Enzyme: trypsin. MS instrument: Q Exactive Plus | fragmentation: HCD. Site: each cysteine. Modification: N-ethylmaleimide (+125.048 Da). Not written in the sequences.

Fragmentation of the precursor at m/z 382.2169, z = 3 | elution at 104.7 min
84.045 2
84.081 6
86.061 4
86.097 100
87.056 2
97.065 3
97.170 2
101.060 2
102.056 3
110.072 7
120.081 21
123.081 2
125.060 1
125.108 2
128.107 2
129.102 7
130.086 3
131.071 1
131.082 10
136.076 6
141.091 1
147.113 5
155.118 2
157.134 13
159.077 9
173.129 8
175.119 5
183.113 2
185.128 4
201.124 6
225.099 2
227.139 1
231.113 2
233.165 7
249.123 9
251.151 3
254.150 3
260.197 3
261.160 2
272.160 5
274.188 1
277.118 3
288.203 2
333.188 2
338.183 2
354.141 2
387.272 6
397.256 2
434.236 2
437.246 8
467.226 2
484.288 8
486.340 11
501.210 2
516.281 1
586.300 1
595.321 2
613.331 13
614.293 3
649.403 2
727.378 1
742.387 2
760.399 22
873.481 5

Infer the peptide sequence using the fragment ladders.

Precursor m/z = 382.2169, charge = 3+, neutral mass = 1143.629 Da.

y series, read from the C-terminus, starting from water plus a proton (19.018):
y1 147.113: +128.095 = K
y2 260.197: +113.084 = L/I
y3 397.256: +137.059 = H
y4 484.288: +87.032 = S
y5 613.331: +129.043 = E
y6 760.399: +147.068 = F
y7 873.481: +113.082 = L/I
Beyond the last y ion, up to the whole peptide (MH+): 271.16 = a gap, not read here

b series from the N-terminal end, starting value H+ (1.007):
b2 201.124: +200.117 = a gap that may be L/I + S, or T + V (this step gives no order)
b3 272.160: +71.036 = A

Reading, N- to C-terminus: (200.117 Da)ALFESHLK (unresolved stretches are given as masses). Leu and Ile weigh the same, so both are written L.

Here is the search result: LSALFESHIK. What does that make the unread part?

LS weighs 200.116, for the gap of 200.117.
Its calculated mass is 1143.629 Da, and the precursor gives 1143.629.

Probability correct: 0.99
Marked peaks: 84.045 imm. E-H2O; 84.081 imm. K-NH3; 86.097 imm. L/I; 102.056 imm. E; 110.072 imm. H; 120.081 imm. F; 129.102 y1-H2O; 130.086 y1-NH3; 131.082 int(SA-CO); 147.113 y1; 157.134 int(AL-CO); 159.077 int(SA); 173.129 a2; 183.113 b2-H2O; 185.128 int(AL); 201.124 b2; 225.099 int(SH); 233.165 int(LF-CO); 249.123 int(FE-CO); 251.151 int(HI); 254.150 b3-H2O; 260.197 y2; 261.160 int(LF); 272.160 b3; 277.118 int(FE); 338.183 int(SHI); 354.141 int(ESH); 397.256 y3; 437.246 y7++; 467.226 int(ESHI); 484.288 y4; 501.210 int(FESH); 516.281 y9++; 595.321 y5-H2O; 613.331 y5; 742.387 y6-H2O; 760.399 y6; 873.481 y7